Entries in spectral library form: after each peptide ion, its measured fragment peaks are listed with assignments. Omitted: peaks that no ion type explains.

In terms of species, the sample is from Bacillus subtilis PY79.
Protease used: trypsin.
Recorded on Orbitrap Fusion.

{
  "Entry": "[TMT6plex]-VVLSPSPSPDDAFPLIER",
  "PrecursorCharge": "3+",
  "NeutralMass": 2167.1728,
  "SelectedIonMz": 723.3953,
  "m_z": [230.171, 175.119, 628.425, 541.393, 329.240, 428.308, 627.384, 1172.596, 845.489, 960.516, 812.510, 301.245, 610.415, 1075.545, 328.115, 774.452],
  "h": [9999, 8199, 7733, 6122, 5902, 5887, 5391, 5063, 4905, 3902, 3542, 3286, 3140, 2946, 2772, 2424],
  "annotation": ["whole tag", "y1", "b4", "b3", "b1", "b2", "y5", "y10", "y7", "y8", "b6", "a1", "b4-H2O", "y9", "internal PDD", "y6"]
}
Confidence in the match: 99%

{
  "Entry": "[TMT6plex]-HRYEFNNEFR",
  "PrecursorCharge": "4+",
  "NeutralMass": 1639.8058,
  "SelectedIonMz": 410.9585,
  "m_z": [787.444, 815.439, 120.081, 175.119, 322.188, 230.171, 523.331, 1076.545, 136.076, 798.413, 1173.567, 110.071, 658.407, 506.305, 547.258, 158.093, 367.230, 669.369, 102.055, 1048.556, 451.231, 686.395],
  "h": [9999, 7150, 6886, 6399, 5194, 4817, 3619, 3503, 2394, 1989, 1605, 1604, 1586, 1557, 1531, 1395, 1179, 1179, 1096, 1068, 920, 908],
  "annotation": ["a4", "b4", "imm F", "y1", "y2", "whole tag", "b2", "b6", "imm Y", "b4-NH3", "b7-NH3", "imm H", "a3", "b2-NH3", "y4-H2O", "y1-NH3", "b1", "b3-NH3", "imm E", "a6", "y3", "b3"]
}
Confidence in the match: 99%

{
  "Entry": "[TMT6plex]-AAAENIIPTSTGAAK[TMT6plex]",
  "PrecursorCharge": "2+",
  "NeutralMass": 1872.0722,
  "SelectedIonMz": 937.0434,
  "m_z": [686.369, 961.553, 799.453, 230.171, 572.326, 771.458, 912.537, 443.283, 372.245, 301.208, 376.277, 447.314, 658.374, 763.452, 273.213, 1074.637, 575.373, 544.330, 676.420, 344.251, 518.352, 415.288, 864.499, 943.541, 884.543, 315.131, 515.248, 895.506, 669.345, 244.093, 1187.718],
  "h": [9999, 6168, 5011, 4098, 3543, 2469, 2221, 2107, 2091, 2043, 1852, 1429, 1266, 1225, 1091, 1041, 1011, 850, 814, 715, 553, 528, 498, 463, 274, 233, 231, 210, 200, 187, 186],
  "annotation": ["b5", "y8", "b6", "whole tag", "b4", "a6", "b7", "b3", "b2", "b1", "y1", "y2", "a5", "y6", "a1", "y9", "y4", "a4", "y5", "a2", "y3", "a3", "y7", "y8-H2O", "a7", "internal AEN", "internal PTSTGA", "b7-NH3", "b5-NH3", "internal EN", "y10"]
}
Confidence in the match: 99%

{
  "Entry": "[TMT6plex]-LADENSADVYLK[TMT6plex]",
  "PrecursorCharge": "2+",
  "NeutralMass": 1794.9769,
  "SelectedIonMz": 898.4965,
  "m_z": [230.171, 1045.503, 376.277, 529.321, 343.256, 315.260, 751.494, 652.425, 1144.571, 489.362, 772.407, 414.293, 658.364, 1307.638, 859.440, 866.521, 136.076, 1028.479, 630.369, 1267.679, 930.477, 937.557, 831.446, 1279.639, 1138.636, 744.412],
  "h": [9999, 6488, 4136, 4136, 2680, 2155, 2103, 1842, 1525, 1460, 1238, 1148, 1090, 1085, 859, 610, 595, 509, 464, 449, 433, 429, 425, 405, 397, 371],
  "annotation": ["whole tag", "b8", "y1", "b3", "b1", "a1", "y4", "y3", "b9", "y2", "b5", "b2", "b4", "b10", "b6", "y5", "imm Y", "b8-NH3", "a4", "y9", "b7", "y6", "a6", "a10", "y8", "a5"]
}
Confidence in the match: 99%

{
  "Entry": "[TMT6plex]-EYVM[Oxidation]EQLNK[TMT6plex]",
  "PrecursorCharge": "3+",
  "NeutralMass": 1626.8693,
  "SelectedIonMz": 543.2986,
  "m_z": [621.346, 522.278, 490.320, 230.171, 603.405, 376.277, 768.383, 833.427, 359.214, 704.384, 593.351, 494.283, 473.293, 714.438, 897.425, 961.487, 331.219, 277.086],
  "h": [9999, 7475, 7211, 5322, 4148, 3852, 3164, 2907, 2644, 2243, 1914, 1473, 1242, 1128, 1077, 1058, 554, 551],
  "annotation": ["b3", "b2", "y2", "whole tag", "y3", "y1", "b4", "b5-CH4SO", "b1", "b4-CH4SO", "a3", "a2", "y2-NH3", "y4-NH3", "b5", "b6-CH4SO", "a1", "internal M[Oxidation]E"]
}
Confidence in the match: 99%